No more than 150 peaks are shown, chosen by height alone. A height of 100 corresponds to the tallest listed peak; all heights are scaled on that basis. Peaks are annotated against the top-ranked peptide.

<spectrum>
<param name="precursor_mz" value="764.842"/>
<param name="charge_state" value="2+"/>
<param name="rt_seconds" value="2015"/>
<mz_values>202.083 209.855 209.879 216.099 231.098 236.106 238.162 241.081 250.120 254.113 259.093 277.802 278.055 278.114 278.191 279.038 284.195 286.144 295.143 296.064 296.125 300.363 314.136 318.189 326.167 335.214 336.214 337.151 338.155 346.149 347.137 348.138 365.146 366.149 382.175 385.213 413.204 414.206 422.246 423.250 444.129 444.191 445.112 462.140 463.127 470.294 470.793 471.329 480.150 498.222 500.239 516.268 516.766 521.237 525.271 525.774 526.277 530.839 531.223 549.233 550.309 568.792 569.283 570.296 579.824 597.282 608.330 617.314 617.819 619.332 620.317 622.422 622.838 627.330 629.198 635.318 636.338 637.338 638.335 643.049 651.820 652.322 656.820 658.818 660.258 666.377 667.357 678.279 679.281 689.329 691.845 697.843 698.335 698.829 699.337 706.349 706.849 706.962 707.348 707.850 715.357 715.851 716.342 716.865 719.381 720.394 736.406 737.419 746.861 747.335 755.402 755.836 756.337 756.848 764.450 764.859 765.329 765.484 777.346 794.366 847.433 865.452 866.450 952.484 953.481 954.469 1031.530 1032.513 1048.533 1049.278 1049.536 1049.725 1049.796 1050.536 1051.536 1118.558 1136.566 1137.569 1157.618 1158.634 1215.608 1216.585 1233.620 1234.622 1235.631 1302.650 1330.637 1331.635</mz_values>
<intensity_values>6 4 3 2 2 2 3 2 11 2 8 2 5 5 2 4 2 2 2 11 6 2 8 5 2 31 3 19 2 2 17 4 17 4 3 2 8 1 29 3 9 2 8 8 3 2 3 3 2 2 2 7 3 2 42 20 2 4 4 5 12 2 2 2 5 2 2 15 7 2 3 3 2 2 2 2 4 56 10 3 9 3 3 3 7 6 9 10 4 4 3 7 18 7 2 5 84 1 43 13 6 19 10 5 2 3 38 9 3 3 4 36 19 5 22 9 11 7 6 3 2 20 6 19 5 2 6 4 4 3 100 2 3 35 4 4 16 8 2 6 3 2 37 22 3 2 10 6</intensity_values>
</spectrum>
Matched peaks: y2 +GR[+6.0201] at 238.16; y3 +P at 335.21; y4 +S at 422.25; y5 +Q at 550.31; y6 +S at 637.34; y7 +V at 736.41; y8 +E at 865.45; y9 +S at 952.48; y10 +P at 1049.54; y10^2 at 525.27; y11 +S at 1136.57; y11^2 at 568.79; y12 +P at 1233.62; y12^2 at 617.31; b2 +QS[+79.9663] at 296.06; b4 +PS at 480.15; y3-17 at 318.19; y6-18 at 619.33; y6-17 at 620.32; y7-17 at 719.38; y8-18 at 847.43; y10-18 at 1031.53; y10-17 at 1032.51; y10-18^2 at 516.27; y11-18 at 1118.56; y12-18 at 1215.61; y12-17 at 1216.59; y13-98 at 1302.65; y13-98^2 at 651.82; b2-18 at 278.06; b2-17 at 279.04; b3-98 at 295.14; b4-98 at 382.18; b4-18 at 462.14; b4-17 at 463.13; b8-98 at 794.37; prec-98^2 at 715.85; prec-18^2 at 755.84; int. SQ at 216.10; int. PSE-18 at 296.13; int. PSE at 314.14; int. PSEV at 413.20; int. PSPSE at 498.22; int. PSEVS at 500.24; y3 M+1 at 336.21; int. PSEV M+1 at 414.21; y4 M+1 at 423.25; y10-18^2 M+1 at 516.77; y10^2 M+1 at 525.77; y10^2 M+2 at 526.28; y12^2 M+1 at 617.82; y6 M+1 at 638.34; y13-98^2 M+1 at 652.32; prec-18^2 M+1 at 756.34; y8 M+1 at 866.45; y9 M+1 at 953.48; y10 M+1 at 1050.54; y10 M+2 at 1051.54; y11 M+1 at 1137.57; y12 M+1 at 1234.62; y12 M+2 at 1235.63
Likeliest peptide: QS[+79.9663]PSPSEVSQSPGR[+6.0201]
Chance of being right: 99%
Competing matches: none
Molecular formula: C52[13C]6H96N19O27P
Calculated monoisotopic mass: 1527.6662 Da
Backbone bonds with an ion: 11 of 13
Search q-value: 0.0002
From protein: Peregrin (BRPF1, P55201)
Position in protein: 74-87
Protein's organism: Homo sapiens

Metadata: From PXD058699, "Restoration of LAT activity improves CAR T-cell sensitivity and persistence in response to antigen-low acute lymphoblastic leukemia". The sample was sourced from Homo sapiens. Recorded for this sample: strain: Jurkat (CD22BBz CAR clone) co-incubated with NALM6; material: cells; time: 15 min co-incubation; extract: phosphopeptides (TiO2 and Fe-NTA enrichment); fraction: high pH fraction 11. Protein digestion was performed with trypsin. The measurements used Q Exactive HF-X as the mass spectrometer and HCD for fragmentation.